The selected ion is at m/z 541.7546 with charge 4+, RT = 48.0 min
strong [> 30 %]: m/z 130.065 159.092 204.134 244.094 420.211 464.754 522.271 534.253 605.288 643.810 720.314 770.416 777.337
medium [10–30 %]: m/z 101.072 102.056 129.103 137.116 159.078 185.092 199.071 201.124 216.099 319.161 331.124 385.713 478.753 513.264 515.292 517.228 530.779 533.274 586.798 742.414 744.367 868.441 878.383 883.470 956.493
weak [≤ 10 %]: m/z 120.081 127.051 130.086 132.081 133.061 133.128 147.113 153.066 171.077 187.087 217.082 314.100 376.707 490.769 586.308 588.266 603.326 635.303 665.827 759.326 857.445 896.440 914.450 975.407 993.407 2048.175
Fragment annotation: {"147.113": "y1+", "204.134": "y2+", "319.161": "y3+", "420.211": "y4+", "534.253": "y5+", "605.288": "y6+", "720.314": "y7+", "777.337": "y8+", "878.383": "y9+", "993.407": "y10+", "515.292": "b4+", "770.416": "b7+", "385.713": "b7++", "956.493": "b8+", "478.753": "b8++", "522.271": "b9++", "643.810": "b11++", "129.103": "y1-H2O+", "130.086": "y1-NH3+", "517.228": "y5-NH3+", "588.266": "y6-NH3+", "759.326": "y8-H2O+", "975.407": "y10-H2O+", "376.707": "b7-H2O++", "513.264": "b9-H2O++", "635.303": "b11-NH3++", "159.078": "internal-SA", "185.092": "internal-PS", "199.071": "internal-DT-H2O", "216.099": "internal-SQ", "217.082": "internal-DT", "244.094": "internal-QD", "331.124": "internal-SQD", "101.072": "imm. Q", "102.056": "imm. E", "159.092": "imm. W"}
Putative peptide: RKTEPSAWSQDTGDANTN(deam)GK (0.99)
Molecular formula: C88H138N28O36
Calculated mass: 2162.9829 Da
Precursor mass error: +3.0 ppm
Share of listed intensity explained: 69%
Protein: Protein LYRIC (MTDH, Q86UE4)
Protein positions: 315-334
Organism: Homo sapiens

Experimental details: Sample organism: Homo sapiens. Conditions of this sample: material: cultured cells; method: SILAC triplex (light, medium, heavy), Q Exactive HCD DDA; mixed cell types: embryonic stem cells, embryonic stem cell-derived MSC, bone marrow-derived MSC; extract: nuclear protein fraction; fraction: 2. Digested with trypsin. Tandem mass spectra were obtained by HCD.